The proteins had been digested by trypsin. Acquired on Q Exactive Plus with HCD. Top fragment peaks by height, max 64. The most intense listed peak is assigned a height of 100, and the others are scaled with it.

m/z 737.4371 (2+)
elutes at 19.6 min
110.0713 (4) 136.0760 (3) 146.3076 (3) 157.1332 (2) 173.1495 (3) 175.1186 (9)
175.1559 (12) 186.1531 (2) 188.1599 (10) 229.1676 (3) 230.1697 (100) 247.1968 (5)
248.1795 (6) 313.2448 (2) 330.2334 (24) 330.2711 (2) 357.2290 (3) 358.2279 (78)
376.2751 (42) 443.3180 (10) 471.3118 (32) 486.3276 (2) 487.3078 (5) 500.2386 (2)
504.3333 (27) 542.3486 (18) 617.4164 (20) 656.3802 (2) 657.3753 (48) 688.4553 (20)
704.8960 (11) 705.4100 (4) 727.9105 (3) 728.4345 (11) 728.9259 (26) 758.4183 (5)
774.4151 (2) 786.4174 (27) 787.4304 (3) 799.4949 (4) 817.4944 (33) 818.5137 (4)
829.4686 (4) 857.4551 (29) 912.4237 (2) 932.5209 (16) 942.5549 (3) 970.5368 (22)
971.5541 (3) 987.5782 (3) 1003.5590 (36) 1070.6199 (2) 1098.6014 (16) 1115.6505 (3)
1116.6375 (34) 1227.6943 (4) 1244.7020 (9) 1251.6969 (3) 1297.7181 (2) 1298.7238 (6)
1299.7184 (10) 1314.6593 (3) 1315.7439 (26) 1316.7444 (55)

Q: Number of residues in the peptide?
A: 9 residues in total.

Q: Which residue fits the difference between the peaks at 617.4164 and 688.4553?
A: The gap amounts to 71.0389; the matching residue is alanine (A) at residue mass 71.0371.

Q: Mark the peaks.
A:
* 376.28 = y1 +K(+229.16)
* 504.33 = y2 +Q
* 617.42 = y3 +L
* 688.46 = y4 +A
* 817.49 = y5 +E
* 932.52 = y6 +D
* 1003.56 = y7 +A
* 1116.64 = y8 +I
* 358.23 = b1 +(+229.16)-Q
* 471.31 = b2 +I
* 542.35 = b3 +A
* 657.38 = b4 +D
* 786.42 = b5 +E
* 857.46 = b6 +A
* 970.54 = b7 +L
* 1098.60 = b8 +Q
* 487.31 = y2-NH3
* 330.23 = a1
* 443.32 = a2
* 758.42 = a5
* 728.43 = precursor-H2O^2
* 728.93 = precursor-NH3^2
* 230.17 = intact tag

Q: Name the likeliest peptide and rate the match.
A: {"(+229.16)-QIADEALQK(+229.16)": "99%"}